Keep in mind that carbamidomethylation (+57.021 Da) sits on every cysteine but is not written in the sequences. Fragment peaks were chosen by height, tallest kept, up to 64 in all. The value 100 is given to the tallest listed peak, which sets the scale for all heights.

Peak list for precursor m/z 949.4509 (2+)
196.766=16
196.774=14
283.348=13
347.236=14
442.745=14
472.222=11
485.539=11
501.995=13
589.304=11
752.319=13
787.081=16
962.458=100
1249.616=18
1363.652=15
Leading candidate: GGGLSYNSTVPLTQCSEK (0.60) / other (0.40)
Assignments:
* 962.458 = y8
* 1249.616 = y11
* 1363.652 = y12
* 752.319 = y6

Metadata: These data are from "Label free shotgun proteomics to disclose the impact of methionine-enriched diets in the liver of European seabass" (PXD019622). The sample was taken from Dicentrarchus labrax. The sample: material: liver; time: 85 days of feeding. The digest was prepared with trypsin. The peptides were measured on Q Exactive.